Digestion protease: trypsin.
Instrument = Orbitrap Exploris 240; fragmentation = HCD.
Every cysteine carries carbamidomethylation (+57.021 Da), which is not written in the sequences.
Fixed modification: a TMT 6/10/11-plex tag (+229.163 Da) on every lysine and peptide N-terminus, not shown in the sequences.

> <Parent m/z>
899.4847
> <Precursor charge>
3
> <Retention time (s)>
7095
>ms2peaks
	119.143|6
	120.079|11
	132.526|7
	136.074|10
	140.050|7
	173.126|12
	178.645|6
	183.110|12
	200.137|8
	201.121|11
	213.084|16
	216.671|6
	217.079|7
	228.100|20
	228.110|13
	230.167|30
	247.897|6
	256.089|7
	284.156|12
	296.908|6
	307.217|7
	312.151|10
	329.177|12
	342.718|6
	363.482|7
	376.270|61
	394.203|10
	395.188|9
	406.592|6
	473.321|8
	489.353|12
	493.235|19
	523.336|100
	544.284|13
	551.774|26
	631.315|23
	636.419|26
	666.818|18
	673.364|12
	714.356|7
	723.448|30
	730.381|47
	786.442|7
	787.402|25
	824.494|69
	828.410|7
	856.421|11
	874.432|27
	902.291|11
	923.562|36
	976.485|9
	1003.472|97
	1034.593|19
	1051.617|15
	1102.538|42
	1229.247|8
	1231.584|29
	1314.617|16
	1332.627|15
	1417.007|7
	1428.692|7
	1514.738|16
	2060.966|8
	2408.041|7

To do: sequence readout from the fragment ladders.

The precursor appears at m/z 899.4847 with charge 3+; its neutral mass is 2695.432 Da.

y series, read from the C-terminus, beginning at water plus a proton (19.018):
y1 376.270: +357.252 = K(+229.16)
y2 523.336: +147.066 = F
y3 636.419: +113.083 = L/I
y4 723.448: +87.029 = S
y5 824.494: +101.046 = T
y6 923.562: +99.068 = V
y7 1051.617: +128.055 = Q
From the final y ion to the full peptide (MH+): 1644.82 = a gap, left open

Starting from a proton (1.007), the b series reads from the N-terminus:
b? 544.284: +543.277 = a gap, left open
b? 631.315: +87.031 = S
b? 730.381: +99.066 = V
b? 787.402: +57.021 = G
b? 874.432: +87.030 = S
b? 1003.472: +129.040 = E
b? 1102.538: +99.066 = V
b? 1231.584: +129.046 = E
b? 1332.627: +101.043 = T

Given the precursor mass, the b ion at 1332.627 and the y ion at 1051.617 break bonds that are 313.20 apart: a gap, left open

From these steps alone: [543.277 Da]SVGSEVET[313.20 Da]QVTSLFK. I and L are not distinguished.

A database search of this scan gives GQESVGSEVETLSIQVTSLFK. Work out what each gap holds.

543.277 = [+229.1629]-GQE (calculated 543.286)
313.20 = LSI (calculated 313.200)
Its calculated mass is 2695.469 Da, and the precursor gives 2695.432.

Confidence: very strong, 99%
Annotated peaks: 120.08 = imm. F; 173.13 = internal LS-CO; 183.11 = internal LS-H2O; 201.12 = internal LS; 217.08 = internal ES; 230.17 = whole tag; 329.18 = internal SIQ; 376.27 = y1+; 523.34 = y2+; 544.28 = b3+; 631.32 = b4+; 636.42 = y3+; 723.45 = y4+; 730.38 = b5+; 787.40 = b6+; 824.49 = y5+; 856.42 = b7-H2O+; 874.43 = b7+; 923.56 = y6+; 1003.47 = b8+; 1034.59 = y7-NH3+; 1051.62 = y7+; 1102.54 = b9+; 1231.58 = b10+; 1314.62 = b11-H2O+; 1332.63 = b11+; 1428.69 = b12-NH3+; 1514.74 = b13-H2O+